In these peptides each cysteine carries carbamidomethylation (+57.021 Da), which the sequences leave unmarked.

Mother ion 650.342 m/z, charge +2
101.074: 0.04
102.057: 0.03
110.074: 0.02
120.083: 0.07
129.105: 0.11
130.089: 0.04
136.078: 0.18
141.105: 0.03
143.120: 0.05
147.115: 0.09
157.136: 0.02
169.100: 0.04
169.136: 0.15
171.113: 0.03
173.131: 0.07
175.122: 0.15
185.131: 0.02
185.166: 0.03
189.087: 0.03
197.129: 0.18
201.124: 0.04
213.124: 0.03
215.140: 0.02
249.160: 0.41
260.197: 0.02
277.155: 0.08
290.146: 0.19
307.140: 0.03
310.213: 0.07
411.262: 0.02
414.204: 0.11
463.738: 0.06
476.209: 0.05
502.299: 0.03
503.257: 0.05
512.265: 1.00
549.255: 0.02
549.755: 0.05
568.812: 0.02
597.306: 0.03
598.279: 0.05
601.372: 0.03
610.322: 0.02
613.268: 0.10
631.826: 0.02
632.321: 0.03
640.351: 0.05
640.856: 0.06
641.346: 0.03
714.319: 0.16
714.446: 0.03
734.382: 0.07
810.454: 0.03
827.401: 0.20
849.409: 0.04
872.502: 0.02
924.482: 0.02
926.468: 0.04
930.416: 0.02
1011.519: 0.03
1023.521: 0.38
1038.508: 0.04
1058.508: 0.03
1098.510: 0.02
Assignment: YIPVLTHADDR (0.99)
PTMs: none; Elemental formula: C58H90N16O18; Bonds covered: 9 of 10; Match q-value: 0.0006
Fragment assignments: 110.074: imm H, 136.078: imm Y, 175.122: y1, 197.129: int. PV, 215.140: int. LT, 249.160: a2, 277.155: b2, 290.146: y2, 307.140: y5++, 310.213: int. IPV, 411.262: int. PVLT, 414.204: y7++, 463.738: y8++, 476.209: y4, 503.257: y9-H2O++, 512.265: y9++, 568.812: y10++, 613.268: y5, 714.319: y6, 827.401: y7, 926.468: y8, 1023.521: y9

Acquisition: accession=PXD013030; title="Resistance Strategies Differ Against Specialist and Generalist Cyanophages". Conditions of this sample: organism: Synechococcus; treatment: cyanophage infection. The peptides come from proteins digested with trypsin. Acquisition details: instrument Q Exactive, fragmentation HCD.